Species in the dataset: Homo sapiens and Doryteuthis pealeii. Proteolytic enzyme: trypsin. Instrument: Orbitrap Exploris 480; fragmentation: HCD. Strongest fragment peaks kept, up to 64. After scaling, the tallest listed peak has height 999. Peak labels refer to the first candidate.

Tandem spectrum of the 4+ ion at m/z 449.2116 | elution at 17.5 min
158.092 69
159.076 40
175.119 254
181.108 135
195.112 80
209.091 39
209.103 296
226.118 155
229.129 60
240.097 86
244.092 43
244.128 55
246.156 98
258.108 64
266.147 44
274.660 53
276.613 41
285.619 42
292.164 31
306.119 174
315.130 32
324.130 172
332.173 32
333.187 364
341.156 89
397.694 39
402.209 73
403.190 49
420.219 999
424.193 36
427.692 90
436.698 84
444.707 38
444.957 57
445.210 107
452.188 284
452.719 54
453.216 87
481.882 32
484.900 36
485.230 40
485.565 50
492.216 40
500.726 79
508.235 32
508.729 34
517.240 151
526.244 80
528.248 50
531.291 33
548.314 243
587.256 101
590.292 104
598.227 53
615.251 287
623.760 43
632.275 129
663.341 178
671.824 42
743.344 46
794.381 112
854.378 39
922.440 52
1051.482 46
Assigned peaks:
420.22,y4
333.19,y3
209.10,b2
615.25,b5
452.19,b4
175.12,y1
548.31,y5
663.34,y6
306.12,b3-18
324.13,b3
517.24,y9-18^2
181.11,a2
794.38,y7
445.21,p-17^4 isotope
590.29,y10^2
587.26,a5
246.16,y2
427.69,b7-18^2
240.10,int(EQ-18)
436.70,b7^2
526.24,y9^2
500.73,b8^2
402.21,y4-18
158.09,y1-17
258.11,int(EQ)
229.13,y2-17
444.96,p-17^4
244.13,int(DK)
452.72,y8-18^2
274.66,y5^2
598.23,b5-17
922.44,y8
403.19,y4-17
743.34,b6
1051.48,y9
266.15,y5-17^2
244.09,int(DQ)
623.76,b10^2
671.82,y11^2
159.08,int(SA)
492.22,b8-17^2
854.38,b7-18
397.69,y7^2
444.71,p-18^4
424.19,a4
531.29,y5-17
315.13,int(ADQ)
332.17,y6^2
292.16,int(YK)
Suggested sequence: HADQYKEQMDKSSAR (confident)
Chemical formula: C73H116N24O27S; Calculated mass: 1792.8162 Da; Cleavages seen: 13 of 14; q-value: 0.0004; Residues the ladder does not order: H1-A2